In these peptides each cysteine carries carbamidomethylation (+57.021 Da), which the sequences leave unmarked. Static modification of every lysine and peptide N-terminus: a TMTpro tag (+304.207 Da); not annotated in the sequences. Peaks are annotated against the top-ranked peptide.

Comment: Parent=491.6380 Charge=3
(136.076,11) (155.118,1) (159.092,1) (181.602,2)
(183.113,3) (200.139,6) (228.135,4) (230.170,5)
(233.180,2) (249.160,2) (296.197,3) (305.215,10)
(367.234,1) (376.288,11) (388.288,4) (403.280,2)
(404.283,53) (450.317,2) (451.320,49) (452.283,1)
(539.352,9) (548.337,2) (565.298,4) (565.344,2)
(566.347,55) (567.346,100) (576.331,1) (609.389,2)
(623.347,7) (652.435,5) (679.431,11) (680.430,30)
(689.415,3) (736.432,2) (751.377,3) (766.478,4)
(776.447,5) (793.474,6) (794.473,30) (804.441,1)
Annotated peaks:
| m/z | ion |
|---|---|
| 136.076 | imm Y |
| 200.139 | int. IN-28 |
| 228.135 | int. IN |
| 305.215 | whole tag |
| 376.288 | a1 |
| 404.283 | b1 |
| 451.320 | y1 |
| 539.352 | a2 |
| 548.337 | y2-18 |
| 566.347 | y2 |
| 567.346 | b2 |
| 652.435 | a3 |
| 679.431 | y3 |
| 680.430 | b3 |
| 766.478 | a4 |
| 793.474 | y4 |
| 794.473 | b4 |
Best hit: VYINLDK (prob. 99%)
Modified residues: only the fixed ones; Error: +1.8 ppm; Explained intensity: 87%; Cleavages seen: 6 of 6; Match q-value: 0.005; Protein match: NADH dehydrogenase [ubiquinone] iron-sulfur protein 6, mitochondrial (Ndufs6, P52503); Location: 91-97; Residues whose order the peaks leave open: none

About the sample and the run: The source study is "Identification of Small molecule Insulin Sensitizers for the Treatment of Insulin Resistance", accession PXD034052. Source organism: Mus musculus. Conditions of this sample: multiplex: pooled TMTpro-16plex channels of mixed experimental conditions. The peptides come from proteins digested with trypsin. MS instrument: Orbitrap Eclipse | fragmentation: HCD.